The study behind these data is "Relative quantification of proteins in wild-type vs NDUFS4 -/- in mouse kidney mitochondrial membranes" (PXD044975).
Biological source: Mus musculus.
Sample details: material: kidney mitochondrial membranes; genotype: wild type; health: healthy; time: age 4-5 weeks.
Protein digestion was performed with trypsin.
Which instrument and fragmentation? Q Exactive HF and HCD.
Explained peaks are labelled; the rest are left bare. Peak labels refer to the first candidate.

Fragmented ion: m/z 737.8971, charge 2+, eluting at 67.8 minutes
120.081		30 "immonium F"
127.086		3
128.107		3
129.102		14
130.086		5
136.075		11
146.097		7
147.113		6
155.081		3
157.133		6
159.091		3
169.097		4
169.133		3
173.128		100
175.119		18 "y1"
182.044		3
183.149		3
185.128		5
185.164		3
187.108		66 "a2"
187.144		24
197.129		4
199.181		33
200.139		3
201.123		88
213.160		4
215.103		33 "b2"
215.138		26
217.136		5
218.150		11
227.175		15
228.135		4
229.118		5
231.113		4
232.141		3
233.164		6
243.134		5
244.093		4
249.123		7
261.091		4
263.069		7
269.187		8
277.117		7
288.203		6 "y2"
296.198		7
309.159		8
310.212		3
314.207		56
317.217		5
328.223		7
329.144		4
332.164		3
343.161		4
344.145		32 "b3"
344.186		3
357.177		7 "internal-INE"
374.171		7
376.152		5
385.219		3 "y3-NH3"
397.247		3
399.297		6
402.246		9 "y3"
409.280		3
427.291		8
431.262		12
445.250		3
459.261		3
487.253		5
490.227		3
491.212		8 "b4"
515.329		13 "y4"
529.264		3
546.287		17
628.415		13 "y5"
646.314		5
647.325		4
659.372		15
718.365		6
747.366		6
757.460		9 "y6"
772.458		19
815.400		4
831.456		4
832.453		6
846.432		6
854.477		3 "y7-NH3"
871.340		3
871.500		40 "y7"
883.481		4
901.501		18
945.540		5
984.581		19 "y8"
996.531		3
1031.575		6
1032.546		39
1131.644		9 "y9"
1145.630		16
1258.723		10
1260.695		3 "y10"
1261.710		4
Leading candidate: DVEFINEILNIR [0.99]
Error: -2.1 ppm
Matched intensity: 28%
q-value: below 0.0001
Protein match: Uncharacterized protein (2310061I04Rik, Q3UM69)
Taxon: Mus musculus
Observed mass: 1473.780 Da
Order taken from the database: D1-V2